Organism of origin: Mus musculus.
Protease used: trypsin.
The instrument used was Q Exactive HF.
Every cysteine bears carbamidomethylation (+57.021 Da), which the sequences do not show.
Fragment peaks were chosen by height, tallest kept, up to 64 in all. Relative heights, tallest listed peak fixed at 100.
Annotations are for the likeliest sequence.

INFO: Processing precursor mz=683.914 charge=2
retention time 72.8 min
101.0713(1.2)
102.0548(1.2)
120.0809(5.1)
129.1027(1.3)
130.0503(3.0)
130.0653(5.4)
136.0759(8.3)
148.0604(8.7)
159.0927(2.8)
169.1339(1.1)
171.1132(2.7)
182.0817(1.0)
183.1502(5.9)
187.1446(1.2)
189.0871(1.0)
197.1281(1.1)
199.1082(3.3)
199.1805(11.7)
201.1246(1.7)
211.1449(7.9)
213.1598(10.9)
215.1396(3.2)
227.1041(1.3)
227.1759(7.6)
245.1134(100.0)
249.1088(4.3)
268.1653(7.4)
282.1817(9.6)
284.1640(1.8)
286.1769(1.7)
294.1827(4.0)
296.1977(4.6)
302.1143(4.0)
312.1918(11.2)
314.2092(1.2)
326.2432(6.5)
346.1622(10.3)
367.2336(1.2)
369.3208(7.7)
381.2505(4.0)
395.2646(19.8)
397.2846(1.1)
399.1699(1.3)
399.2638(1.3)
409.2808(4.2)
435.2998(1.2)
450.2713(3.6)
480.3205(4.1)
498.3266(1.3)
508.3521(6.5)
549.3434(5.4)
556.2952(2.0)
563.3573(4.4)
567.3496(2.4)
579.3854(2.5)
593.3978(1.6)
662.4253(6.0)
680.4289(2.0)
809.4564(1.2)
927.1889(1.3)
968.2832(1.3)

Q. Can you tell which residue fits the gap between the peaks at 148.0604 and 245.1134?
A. The residue mass of proline (P) is 97.0528, which matches the gap of 97.0530.

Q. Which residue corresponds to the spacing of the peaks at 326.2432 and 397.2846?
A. A difference of 71.0414 is observed; it matches alanine (A), residue mass 71.0371.

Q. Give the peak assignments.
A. 148.0604 -> y_1 +E, 245.1134 -> y_2 +P, 346.1622 -> y_3 +T, 556.2952 -> y_5 +PI, 213.1598 -> b_2 +VL, 326.2432 -> b_3 +L, 397.2846 -> b_4 +A, 498.3266 -> b_5 +T, 130.0503 -> y_1-H2O, 227.1041 -> y_2-H2O, 480.3205 -> b_5-H2O, 593.3978 -> b_6-H2O, 680.4289 -> b_7-H2O, 171.1132 -> internal TP-CO, 183.1502 -> internal IP-CO, 187.1446 -> internal TL-CO, 197.1281 -> internal TL-H2O, 199.1082 -> internal TP, 199.1805 -> internal LL-CO, 201.1246 -> internal LS, 211.1449 -> internal IP, 215.1396 -> internal TL, 227.1759 -> internal LL, 268.1653 -> internal LAT-H2O, 286.1769 -> internal LAT, 294.1827 -> internal PIT-H2O, 296.1977 -> internal LSI-H2O, 312.1918 -> internal PIT, 314.2092 -> internal LSI, 102.0548 -> immonium E

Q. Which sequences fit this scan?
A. VLLATLSIPITPE
Conf.: 0.99
Not ruled out: nothing close

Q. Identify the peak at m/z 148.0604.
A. The m/z 148.0604 peak is y_1, meaning the last residue (E), charge 1+.